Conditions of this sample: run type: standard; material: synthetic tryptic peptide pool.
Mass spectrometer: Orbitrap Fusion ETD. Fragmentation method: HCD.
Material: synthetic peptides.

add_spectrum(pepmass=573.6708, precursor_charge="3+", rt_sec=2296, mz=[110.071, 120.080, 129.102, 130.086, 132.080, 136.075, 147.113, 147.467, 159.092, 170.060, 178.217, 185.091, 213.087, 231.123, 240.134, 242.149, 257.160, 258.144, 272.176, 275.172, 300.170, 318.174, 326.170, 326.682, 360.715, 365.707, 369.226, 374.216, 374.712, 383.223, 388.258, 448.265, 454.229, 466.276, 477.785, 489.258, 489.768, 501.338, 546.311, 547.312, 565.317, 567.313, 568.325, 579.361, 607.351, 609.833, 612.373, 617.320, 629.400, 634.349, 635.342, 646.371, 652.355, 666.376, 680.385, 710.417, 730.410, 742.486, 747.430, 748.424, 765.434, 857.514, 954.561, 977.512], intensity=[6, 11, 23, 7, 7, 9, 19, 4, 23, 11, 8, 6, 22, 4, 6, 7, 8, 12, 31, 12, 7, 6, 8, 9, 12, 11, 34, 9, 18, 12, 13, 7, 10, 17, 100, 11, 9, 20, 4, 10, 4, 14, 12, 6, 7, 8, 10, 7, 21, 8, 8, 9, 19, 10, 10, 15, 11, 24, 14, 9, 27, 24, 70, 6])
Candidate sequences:
#1 WIKHSLPDIQLLQK, 99%
PTMs: none
Chemical formula: C81H131N21O20
Calculated monoisotopic mass: 1717.9879 Da
Precursor mass error: +1.5 ppm
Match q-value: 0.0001
Precursor neutral mass: 1717.991 Da
Identified fragments:
147.11  y1
275.17  y2
388.26  y3
501.34  y4
629.40  y5
742.49  y6
857.51  y7
954.56  y8
477.79  y8++
646.37  y11++
710.42  y12++
300.17  b2
565.32  b4
652.36  b5
326.68  b5++
765.43  b6
383.22  b6++
977.51  b8
489.26  b8++
609.83  b10++
666.38  b11++
129.10  y1-H2O
130.09  y1-NH3
257.16  y2-H2O
258.14  y2-NH3
612.37  y5-NH3
547.31  b4-H2O
634.35  b5-H2O
318.17  b5-NH3++
747.43  b6-H2O
748.42  b6-NH3
374.22  b6-H2O++
374.71  b6-NH3++
272.18  a2
185.09  int PD-CO
213.09  int PD
242.15  int IQ
326.17  int LPD
454.23  int PDIQ
466.28  int IKHS
567.31  int PDIQL
110.07  immonium H
159.09  immonium W
489.77  b8++ M+1